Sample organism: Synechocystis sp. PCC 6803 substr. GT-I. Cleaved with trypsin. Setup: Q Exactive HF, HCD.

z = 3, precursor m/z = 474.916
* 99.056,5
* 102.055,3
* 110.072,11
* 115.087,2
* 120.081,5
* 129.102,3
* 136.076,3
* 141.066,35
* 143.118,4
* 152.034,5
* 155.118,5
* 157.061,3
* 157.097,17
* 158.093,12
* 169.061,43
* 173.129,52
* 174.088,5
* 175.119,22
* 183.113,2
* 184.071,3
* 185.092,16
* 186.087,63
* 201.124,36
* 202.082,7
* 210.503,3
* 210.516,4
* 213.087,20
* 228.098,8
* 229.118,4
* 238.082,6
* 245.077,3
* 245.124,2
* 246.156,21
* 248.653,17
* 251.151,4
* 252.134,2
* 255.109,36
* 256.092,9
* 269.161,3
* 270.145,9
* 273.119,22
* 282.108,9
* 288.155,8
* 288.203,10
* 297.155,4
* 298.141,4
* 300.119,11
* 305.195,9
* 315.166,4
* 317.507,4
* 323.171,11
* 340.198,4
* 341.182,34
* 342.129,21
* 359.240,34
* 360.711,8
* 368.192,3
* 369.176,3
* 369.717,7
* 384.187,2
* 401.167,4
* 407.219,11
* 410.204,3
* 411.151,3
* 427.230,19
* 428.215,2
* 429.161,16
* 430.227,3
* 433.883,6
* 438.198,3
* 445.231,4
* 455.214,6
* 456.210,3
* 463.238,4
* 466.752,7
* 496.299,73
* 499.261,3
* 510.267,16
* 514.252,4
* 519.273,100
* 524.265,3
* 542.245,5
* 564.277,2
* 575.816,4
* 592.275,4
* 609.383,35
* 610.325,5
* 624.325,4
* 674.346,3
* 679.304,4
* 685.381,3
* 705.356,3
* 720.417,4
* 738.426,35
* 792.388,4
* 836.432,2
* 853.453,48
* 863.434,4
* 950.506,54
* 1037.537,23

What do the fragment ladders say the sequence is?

Precursor record: m/z 474.916 | charge 3+ | neutral mass 1421.726 Da.

Take water plus a proton (19.018) as the start and read the y series from the C-terminus:
y1 175.119: +156.101 = R
y2 246.156: +71.037 = A
y3 359.240: +113.084 = L/I
y4 496.299: +137.059 = H
y5 609.383: +113.084 = L/I
y6 738.426: +129.043 = E
y7 853.453: +115.027 = D
y8 950.506: +97.053 = P
y9 1037.537: +87.031 = S
MH+ - last y ion: 385.20 = an unread stretch

The b ions, taken from the N-terminus, build up from a proton (1.007):
b2 186.087: +185.080 = a gap that may be A + N, or G + Q (this step gives no order)
b3 273.119: +87.032 = S

Across the two ladders, b 273.119 to the complement of y 1037.537: 113.08 = L/I

These singly charged ions give only part of the sequence: [185.080]SLSPDELHLAR. Read L as L or I.

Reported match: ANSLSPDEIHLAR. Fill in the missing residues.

AN accounts for the 185.080 gap (calc. 185.080).
Its calculated mass is 1421.726 Da, and the precursor gives 1421.726.

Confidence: secure, 99%
Marked peaks: y9++ at 519.273, y4+ at 496.299, b2+ at 186.087, y8+ at 950.506, int SL-CO at 173.129, y7+ at 853.453, b2-NH3+ at 169.061, b3-H2O+ at 255.109, int SL at 201.124, y5+ at 609.383, y6+ at 738.426, y3+ at 359.240, y9+ at 1037.537, y1+ at 175.119, b3+ at 273.119, int PDE at 342.129, y2+ at 246.156, int PD at 213.087, y7++ at 427.230, int SP-CO at 157.097, y4++ at 248.653, int SP at 185.092, int SPDE at 429.161, y9-H2O++ at 510.267, a2+ at 158.093, immonium H at 110.072, int SPD at 300.119, y5++ at 305.195, int SLS-H2O at 270.145, b3-NH3+ at 256.092, int SPD-H2O at 282.108, y6-H2O++ at 360.711, int SLS at 288.155, y8-H2O++ at 466.752, y6++ at 369.717, int NS at 202.082, int PDEI at 455.214, y11-H2O++ at 610.325, int NS-CO at 174.088, int NSL-H2O at 297.155, y10++ at 575.816, int PDEIH at 592.275, int NSL at 315.166, y6-H2O+ at 720.417, int IH at 251.151, b4-H2O+ at 368.192, int DE at 245.077, int NS-H2O at 184.071, b5-NH3+ at 456.210, b4-NH3+ at 369.176, int PDEIHL at 705.356, immonium E at 102.055, a3+ at 245.124, int SL-H2O at 183.113, y7-NH3+ at 836.432